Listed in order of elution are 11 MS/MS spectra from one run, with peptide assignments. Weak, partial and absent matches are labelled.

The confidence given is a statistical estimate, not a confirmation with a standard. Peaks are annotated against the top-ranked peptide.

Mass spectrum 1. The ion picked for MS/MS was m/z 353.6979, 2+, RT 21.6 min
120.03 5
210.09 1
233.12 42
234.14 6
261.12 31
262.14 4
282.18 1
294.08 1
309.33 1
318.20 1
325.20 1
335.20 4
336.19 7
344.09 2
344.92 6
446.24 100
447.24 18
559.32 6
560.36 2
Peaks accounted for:
233.12	a2
261.12	b2
318.20	b3
344.92	parent-H2O 2+
446.24	y5
447.24	y5 13C
559.32	y6
Peptide candidates:
* FLGNAGK, very strong
Error: +0.4 ppm

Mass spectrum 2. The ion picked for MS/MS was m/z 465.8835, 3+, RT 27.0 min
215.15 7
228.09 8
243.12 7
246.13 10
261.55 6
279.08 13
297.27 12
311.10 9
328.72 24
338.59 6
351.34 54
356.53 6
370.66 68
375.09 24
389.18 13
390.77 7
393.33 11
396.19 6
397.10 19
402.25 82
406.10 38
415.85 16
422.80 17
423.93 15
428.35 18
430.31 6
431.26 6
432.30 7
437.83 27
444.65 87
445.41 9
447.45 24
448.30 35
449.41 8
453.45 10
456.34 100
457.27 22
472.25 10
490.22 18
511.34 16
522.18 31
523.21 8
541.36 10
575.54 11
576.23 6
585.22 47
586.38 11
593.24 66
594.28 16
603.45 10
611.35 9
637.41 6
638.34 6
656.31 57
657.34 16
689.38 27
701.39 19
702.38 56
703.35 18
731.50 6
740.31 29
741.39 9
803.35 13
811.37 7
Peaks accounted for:
246.13	y2
261.55	y4 2+
297.27	y5 2+
328.72	b6 2+
370.66	y6 2+
375.09	y3
393.33	b7-H2O 2+
402.25	b7 2+
406.10	y7 2+
437.83	b8 2+
472.25	b4
511.34	b9 2+
522.18	y4
523.21	y4 13C
585.22	b5
586.38	b5 13C
593.24	y5
594.28	y5 13C
611.35	b11 2+ or y11-H2O 2+
656.31	b6
657.34	b6 13C
740.31	y6
741.39	y6 13C
803.35	b7
811.37	y7
Peptide candidates:
* RADELAM(+15.99)AM(+15.99)EAR, very strong
Error: +0.3 ppm

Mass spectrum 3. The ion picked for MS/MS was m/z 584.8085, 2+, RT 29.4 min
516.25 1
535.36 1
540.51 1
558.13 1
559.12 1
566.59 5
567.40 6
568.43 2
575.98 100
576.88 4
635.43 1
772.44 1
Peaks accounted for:
575.98	parent-H2O 2+
Peptide candidates:
* EPVAHGVFANK, weak

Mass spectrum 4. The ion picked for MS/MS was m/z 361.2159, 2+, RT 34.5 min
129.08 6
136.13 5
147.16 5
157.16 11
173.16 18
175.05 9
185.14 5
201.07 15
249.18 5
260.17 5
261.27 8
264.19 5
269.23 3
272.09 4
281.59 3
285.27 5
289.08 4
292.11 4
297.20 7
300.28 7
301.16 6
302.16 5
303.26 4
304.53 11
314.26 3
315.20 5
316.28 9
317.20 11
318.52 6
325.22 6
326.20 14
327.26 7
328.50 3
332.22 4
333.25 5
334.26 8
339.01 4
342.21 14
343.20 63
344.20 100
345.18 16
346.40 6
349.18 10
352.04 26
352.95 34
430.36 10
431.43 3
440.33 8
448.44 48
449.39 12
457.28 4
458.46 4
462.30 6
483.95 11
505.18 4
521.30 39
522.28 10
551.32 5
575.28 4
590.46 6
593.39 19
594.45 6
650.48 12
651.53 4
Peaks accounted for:
136.13	imm Y
147.16	y1
260.17	y2
264.19	a3
292.11	b3
349.18	b4
352.04	parent-H2O 2+
430.36	y4
431.43	y4 13C
462.30	b5
575.28	b6
593.39	y5
594.45	y5 13C
650.48	y6
651.53	y6 13C
Peptide candidates:
* AGYGIIK, very strong
Error: +0.3 ppm

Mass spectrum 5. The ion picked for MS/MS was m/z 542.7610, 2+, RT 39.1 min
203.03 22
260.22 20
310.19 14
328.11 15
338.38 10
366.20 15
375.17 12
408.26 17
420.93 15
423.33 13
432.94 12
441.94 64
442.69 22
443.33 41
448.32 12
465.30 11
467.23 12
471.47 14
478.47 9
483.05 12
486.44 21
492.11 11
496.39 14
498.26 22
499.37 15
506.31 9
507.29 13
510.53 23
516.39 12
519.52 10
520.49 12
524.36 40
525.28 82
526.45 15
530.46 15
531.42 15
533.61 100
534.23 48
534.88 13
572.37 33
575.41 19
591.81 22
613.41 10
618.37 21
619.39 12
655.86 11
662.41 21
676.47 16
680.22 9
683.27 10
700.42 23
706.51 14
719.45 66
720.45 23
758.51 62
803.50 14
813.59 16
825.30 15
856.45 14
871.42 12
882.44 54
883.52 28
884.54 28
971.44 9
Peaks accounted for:
203.03	b2
260.22	y2
366.20	b3
375.17	y3
423.33	b4
441.94	y8 2+
492.11	b5-H2O
533.61	parent-H2O 2+
575.41	y5
662.41	y6
719.45	y7
720.45	y7 13C
825.30	b8
882.44	y8
883.52	y8 13C
Peptide candidates:
* SDYGSSIDIK, very strong
Error: -0.9 ppm | From protein: Pilin protein (CD630_23050, Q185H8) | Protein positions: 136-145

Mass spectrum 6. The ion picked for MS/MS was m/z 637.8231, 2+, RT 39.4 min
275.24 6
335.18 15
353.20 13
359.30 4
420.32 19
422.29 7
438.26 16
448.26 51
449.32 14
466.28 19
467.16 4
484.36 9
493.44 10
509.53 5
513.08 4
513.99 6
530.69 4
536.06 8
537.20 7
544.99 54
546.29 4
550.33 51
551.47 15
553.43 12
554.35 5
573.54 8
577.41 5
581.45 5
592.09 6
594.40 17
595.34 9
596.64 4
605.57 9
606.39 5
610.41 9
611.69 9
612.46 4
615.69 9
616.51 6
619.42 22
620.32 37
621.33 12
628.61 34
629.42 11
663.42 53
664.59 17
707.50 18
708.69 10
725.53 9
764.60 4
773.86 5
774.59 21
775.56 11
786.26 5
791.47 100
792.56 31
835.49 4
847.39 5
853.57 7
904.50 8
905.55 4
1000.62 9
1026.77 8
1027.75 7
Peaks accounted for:
275.24	y3
353.20	b4-H2O
422.29	y4
466.28	b5-H2O
467.16	b5-H2O 13C
484.36	b5
493.44	y5
544.99	y11 2+
550.33	y6
551.47	y6 13C
573.54	y12 2+
594.40	b6-H2O
628.61	parent-H2O 2+
663.42	y7
664.59	y7 13C
707.50	b7-H2O
708.69	b7-H2O 13C
725.53	b7
791.47	y8
792.56	y8 13C
835.49	b9-H2O
853.57	b9
904.50	y9
905.55	y9 13C
1000.62	b10
Peptide candidates:
* EGPSIQLGAM(+15.99)AGK, very strong
Error: -1.6 ppm

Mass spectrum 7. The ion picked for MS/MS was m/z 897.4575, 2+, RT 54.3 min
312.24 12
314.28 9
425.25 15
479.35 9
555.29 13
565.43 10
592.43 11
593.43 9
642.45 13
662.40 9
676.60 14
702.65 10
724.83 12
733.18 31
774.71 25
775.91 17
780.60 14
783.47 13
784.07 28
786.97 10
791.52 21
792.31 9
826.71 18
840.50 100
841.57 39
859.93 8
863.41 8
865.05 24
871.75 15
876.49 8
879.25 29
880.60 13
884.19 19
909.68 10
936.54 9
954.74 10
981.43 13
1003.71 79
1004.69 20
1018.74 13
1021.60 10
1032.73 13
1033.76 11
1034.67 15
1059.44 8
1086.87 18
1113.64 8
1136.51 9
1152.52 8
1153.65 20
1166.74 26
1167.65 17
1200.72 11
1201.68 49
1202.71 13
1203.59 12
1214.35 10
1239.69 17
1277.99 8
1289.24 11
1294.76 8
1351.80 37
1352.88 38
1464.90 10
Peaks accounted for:
312.24	b3-H2O
555.29	y5
642.45	y6
676.60	y12 2+
733.18	y13 2+
783.47	y14 2+
791.52	b7
840.50	y8
841.57	y8 13C
936.54	b8-H2O
1003.71	y9
1004.69	y9 13C
1034.67	b9-NH3
1152.52	b10
1166.74	y10
1167.65	y10 13C
1239.69	b11
1294.76	y11
1351.80	y12
1352.88	y12 13C
1464.90	y13
Peptide candidates:
* DITIGQYYPTSSAIHK, very strong
Error: +0.5 ppm

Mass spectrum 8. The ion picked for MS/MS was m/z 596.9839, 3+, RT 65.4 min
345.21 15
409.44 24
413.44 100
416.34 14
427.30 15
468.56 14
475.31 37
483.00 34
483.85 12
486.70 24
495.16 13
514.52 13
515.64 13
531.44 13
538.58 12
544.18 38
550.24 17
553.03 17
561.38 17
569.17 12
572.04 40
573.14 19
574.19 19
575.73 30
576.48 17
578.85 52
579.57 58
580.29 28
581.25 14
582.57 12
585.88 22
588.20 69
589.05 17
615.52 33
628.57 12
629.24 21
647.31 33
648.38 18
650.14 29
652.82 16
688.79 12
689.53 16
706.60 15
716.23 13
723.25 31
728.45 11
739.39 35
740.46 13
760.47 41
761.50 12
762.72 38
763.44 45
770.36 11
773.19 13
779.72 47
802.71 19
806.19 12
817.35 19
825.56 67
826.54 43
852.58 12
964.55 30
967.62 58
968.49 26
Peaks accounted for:
345.21	y3
409.44	b8 2+
413.44	y8 2+
416.34	y4
483.00	b9 2+
531.44	b10 2+
544.18	y5
572.04	y11 2+
578.85	b11-H2O 2+
588.20	b11 2+
615.52	y6
628.57	y12 2+
647.31	b6
648.38	b6 13C
723.25	b14 2+
728.45	y7 or y14 2+
760.47	b7
761.50	b7 13C
779.72	b15 2+
817.35	b8
825.56	y8
826.54	y8 13C
964.55	b9
Peptide candidates:
* M(+15.99)ADTVILGM(+15.99)PLAQAIGR, very strong
Error: +1.4 ppm | From protein: Phosphatidylglycerol--prolipoprotein diacylglyceryl transferase (lgt, Q182Z4) | Protein positions: 114-130

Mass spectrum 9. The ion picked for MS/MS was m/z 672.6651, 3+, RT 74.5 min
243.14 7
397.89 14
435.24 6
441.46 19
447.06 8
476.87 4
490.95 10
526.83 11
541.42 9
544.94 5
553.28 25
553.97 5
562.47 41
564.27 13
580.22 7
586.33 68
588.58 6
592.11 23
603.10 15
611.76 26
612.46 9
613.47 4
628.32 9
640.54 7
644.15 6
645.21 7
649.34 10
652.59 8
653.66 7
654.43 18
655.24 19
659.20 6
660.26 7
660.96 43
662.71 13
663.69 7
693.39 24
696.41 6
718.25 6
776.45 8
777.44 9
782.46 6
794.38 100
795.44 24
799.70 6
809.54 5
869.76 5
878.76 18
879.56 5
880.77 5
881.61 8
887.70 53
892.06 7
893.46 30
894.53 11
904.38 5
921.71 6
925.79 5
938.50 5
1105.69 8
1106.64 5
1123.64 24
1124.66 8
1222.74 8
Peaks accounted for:
243.14	b2
397.89	y7 2+
435.24	y4
526.83	b9 2+
553.28	b10-H2O 2+
562.47	b10 2+
564.27	y5
603.10	b11-H2O 2+
611.76	b11 2+
660.96	y12 2+
662.71	b12 2+
693.39	y6
696.41	b6
776.45	y7-H2O
777.44	y7-NH3
794.38	y7
795.44	y7 13C
809.54	b7
887.70	y16 2+
892.06	b16 2+
893.46	y8
894.53	y8 13C
938.50	b8
1123.64	b10
1124.66	b10 13C
1222.74	b11
Peptide candidates:
* ELPLNEIENAVTEENSSK, very strong
Error: +2.0 ppm

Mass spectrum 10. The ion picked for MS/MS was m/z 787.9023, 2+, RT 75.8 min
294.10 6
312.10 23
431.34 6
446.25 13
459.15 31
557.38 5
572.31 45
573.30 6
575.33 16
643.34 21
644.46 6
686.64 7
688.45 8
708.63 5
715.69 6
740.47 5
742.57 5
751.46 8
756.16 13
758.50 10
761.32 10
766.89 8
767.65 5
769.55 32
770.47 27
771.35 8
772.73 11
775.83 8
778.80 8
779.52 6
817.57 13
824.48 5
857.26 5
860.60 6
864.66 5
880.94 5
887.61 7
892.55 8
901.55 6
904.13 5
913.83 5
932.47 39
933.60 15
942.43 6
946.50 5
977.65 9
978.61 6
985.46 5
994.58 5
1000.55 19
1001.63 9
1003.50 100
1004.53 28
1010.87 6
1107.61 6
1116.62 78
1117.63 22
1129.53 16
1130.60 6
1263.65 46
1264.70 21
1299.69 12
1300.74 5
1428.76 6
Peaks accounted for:
294.10	b3-H2O
312.10	b3
431.34	a4
446.25	y4
459.15	b4
557.38	y5-H2O
572.31	b5
573.30	b5 13C
575.33	y5
643.34	b6
644.46	b6 13C
688.45	y6
740.47	b7-H2O
758.50	b7
778.80	parent-H2O 2+
817.57	y7
932.47	y8
933.60	y8 13C
985.46	y9-H2O
1000.55	b9
1001.63	b9 13C
1003.50	y9
1004.53	y9 13C
1116.62	y10
1117.63	y10 13C
1129.53	b10
1130.60	b10 13C
1263.65	y11
1264.70	y11 13C
1299.69	b12
1300.74	b12 13C
1428.76	b13
Peptide candidates:
* DPVFIADEIEGLEK, very strong
Error: +1.6 ppm

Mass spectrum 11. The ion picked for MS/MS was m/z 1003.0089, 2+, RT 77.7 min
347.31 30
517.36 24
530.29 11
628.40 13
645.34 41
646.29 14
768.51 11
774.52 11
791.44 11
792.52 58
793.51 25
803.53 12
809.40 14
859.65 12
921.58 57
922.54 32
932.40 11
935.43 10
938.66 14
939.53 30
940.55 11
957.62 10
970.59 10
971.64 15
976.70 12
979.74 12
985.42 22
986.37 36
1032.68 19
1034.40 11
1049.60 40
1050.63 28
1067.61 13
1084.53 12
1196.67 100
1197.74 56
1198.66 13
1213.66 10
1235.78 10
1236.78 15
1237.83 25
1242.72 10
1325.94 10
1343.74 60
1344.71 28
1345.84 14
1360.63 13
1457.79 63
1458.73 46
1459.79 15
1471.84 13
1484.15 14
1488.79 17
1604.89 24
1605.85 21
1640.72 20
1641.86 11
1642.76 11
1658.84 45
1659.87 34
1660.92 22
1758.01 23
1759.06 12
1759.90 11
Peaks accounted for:
347.31	y3
517.36	y5
530.29	b5-H2O
628.40	y6-NH3
645.34	b6-NH3 or y6
774.52	y7-H2O
791.44	b7-H2O
792.52	y7
793.51	y7 13C
809.40	b7
859.65	y14 2+
921.58	y8
922.54	y8 13C
939.53	b8-NH3
940.55	b8-NH3 13C
1049.60	y9
1050.63	y9 13C
1067.61	b9-NH3
1084.53	b9
1196.67	y10
1197.74	y10 13C
1213.66	b10
1343.74	y11
1344.71	y11 13C
1360.63	b11
1457.79	y12
1458.73	y12 13C
1488.79	b12
1604.89	y13
1605.85	y13 13C
1658.84	b14
1659.87	b14 13C
1758.01	b15
1759.06	b15 13C
Peptide candidates:
* GETLFNFFQEFQGIVTK, very strong
Error: +2.0 ppm

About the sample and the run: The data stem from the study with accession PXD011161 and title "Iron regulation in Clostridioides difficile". Sample: Clostridioides difficile 050-P50-2011. Sample details: material: cells (cytoplasmic proteome); genotype: wild type; treatment: high iron; dose: 15 µM iron; time: exponential growth phase; medium: Clostridium difficile minimal medium (CDMM). Digestion enzyme: trypsin. Acquisition details: instrument LTQ Orbitrap Elite, fragmentation CID. Fragment m/z values are accurate only to about 0.5.